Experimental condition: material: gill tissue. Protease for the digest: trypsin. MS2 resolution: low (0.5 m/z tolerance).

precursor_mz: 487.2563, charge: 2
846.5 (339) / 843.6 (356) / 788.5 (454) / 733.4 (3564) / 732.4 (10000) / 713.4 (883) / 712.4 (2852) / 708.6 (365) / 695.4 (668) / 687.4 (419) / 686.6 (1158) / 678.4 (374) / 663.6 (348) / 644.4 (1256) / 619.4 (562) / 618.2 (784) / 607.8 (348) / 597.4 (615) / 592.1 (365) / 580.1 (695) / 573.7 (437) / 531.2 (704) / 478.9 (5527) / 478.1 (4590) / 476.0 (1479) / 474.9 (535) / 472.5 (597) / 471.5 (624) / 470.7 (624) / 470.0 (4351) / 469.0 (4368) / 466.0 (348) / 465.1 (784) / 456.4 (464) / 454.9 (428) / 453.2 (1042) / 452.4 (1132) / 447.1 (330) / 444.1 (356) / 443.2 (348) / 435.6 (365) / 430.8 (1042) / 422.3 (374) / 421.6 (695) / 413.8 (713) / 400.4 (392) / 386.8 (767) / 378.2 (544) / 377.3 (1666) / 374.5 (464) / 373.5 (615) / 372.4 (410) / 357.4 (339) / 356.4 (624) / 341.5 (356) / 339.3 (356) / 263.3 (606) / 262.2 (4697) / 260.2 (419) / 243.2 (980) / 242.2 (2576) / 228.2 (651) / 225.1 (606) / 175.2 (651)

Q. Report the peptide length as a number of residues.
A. A total of 8 residues.

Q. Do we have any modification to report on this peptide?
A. No modifications to list.

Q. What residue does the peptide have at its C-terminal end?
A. Residue: arginine (R).

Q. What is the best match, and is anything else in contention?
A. LQNQLDSR (0.98)

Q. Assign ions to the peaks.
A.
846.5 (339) unknown / 843.6 (356) unknown / 788.5 (454) unknown / 733.4 (3564) y6+i / 732.4 (10000) y6 / 713.4 (883) b6+i / 712.4 (2852) b6 / 708.6 (365) unknown / 695.4 (668) b6-NH3 / 687.4 (419) unknown / 686.6 (1158) unknown / 678.4 (374) unknown / 663.6 (348) unknown / 644.4 (1256) unknown / 619.4 (562) unknown / 618.2 (784) unknown / 607.8 (348) unknown / 597.4 (615) b5 / 592.1 (365) unknown / 580.1 (695) unknown / 573.7 (437) unknown / 531.2 (704) unknown / 478.9 (5527) unknown / 478.1 (4590) p-H2O²⁺ / 476.0 (1479) unknown / 474.9 (535) unknown / 472.5 (597) unknown / 471.5 (624) unknown / 470.7 (624) unknown / 470.0 (4351) unknown / 469.0 (4368) unknown / 466.0 (348) unknown / 465.1 (784) unknown / 456.4 (464) unknown / 454.9 (428) unknown / 453.2 (1042) unknown / 452.4 (1132) unknown / 447.1 (330) unknown / 444.1 (356) unknown / 443.2 (348) unknown / 435.6 (365) unknown / 430.8 (1042) y7²⁺ / 422.3 (374) unknown / 421.6 (695) unknown / 413.8 (713) unknown / 400.4 (392) unknown / 386.8 (767) unknown / 378.2 (544) y3+i / 377.3 (1666) y3 / 374.5 (464) unknown / 373.5 (615) unknown / 372.4 (410) unknown / 357.4 (339) unknown / 356.4 (624) unknown / 341.5 (356) unknown / 339.3 (356) b3-NH3 / 263.3 (606) unknown / 262.2 (4697) y2 / 260.2 (419) unknown / 243.2 (980) unknown / 242.2 (2576) b2 / 228.2 (651) unknown / 225.1 (606) b2-NH3 / 175.2 (651) y1

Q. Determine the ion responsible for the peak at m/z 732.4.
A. m/z 732.4 = y6; the last 6 residues (NQLDSR), charge 1+.